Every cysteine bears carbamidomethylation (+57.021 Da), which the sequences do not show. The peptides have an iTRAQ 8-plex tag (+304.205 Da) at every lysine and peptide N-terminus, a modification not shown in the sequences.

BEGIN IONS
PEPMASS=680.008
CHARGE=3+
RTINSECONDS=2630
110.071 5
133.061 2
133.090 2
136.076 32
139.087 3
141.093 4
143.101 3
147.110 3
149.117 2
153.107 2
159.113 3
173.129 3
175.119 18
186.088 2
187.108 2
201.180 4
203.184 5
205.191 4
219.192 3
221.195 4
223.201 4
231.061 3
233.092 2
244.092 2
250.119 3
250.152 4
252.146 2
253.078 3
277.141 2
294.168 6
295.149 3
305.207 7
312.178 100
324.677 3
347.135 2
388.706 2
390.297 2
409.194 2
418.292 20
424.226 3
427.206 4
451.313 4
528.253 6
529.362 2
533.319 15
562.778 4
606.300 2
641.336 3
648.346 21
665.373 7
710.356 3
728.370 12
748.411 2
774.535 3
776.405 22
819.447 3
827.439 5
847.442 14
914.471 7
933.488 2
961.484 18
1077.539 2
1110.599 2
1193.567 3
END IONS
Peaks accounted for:
175.119 y1
312.178 y2
427.206 y3
528.253 y4
641.336 y5
728.370 y6
827.439 y7
914.471 y8
1077.539 y9
418.292 b1
533.319 b2
648.346 b3
776.405 b4
847.442 b5
961.484 b6
294.168 y2-18
295.149 y2-17
409.194 y3-18
710.356 y6-18
1193.567 b8-18
390.297 a1
748.411 a4
819.447 a5
159.113 internal SV-28
186.088 internal AN
187.108 internal SV
231.061 internal DD
244.092 internal DQ
110.071 imm(H)
136.076 imm(Y)
Interpretation: LDDQANYSVSLTN(deam)HR (almost certain, 99%)
Modifications: deamidation on N13
Molecular formula: C79[13C]7H136N25[15N]O31
Calculated mass: 2037.0070 Da
Bonds covered: 14 of 14
Order not shown by the fragments: none

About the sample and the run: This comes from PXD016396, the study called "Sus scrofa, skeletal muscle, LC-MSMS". Sample source (organism): Sus scrofa domesticus. Sample conditions: run type: fraction series; strain: Duroc x Landrace x Large White crossbred; material: longissimus dorsi skeletal muscle; multiplexed diets: control (1.31% lysine), lysine deficiency (0.83% lysine), lysine rescue, pooled reference; fraction: 10. The digesting enzyme was trypsin. MS2 spectra: HCD, acquired on Orbitrap Fusion.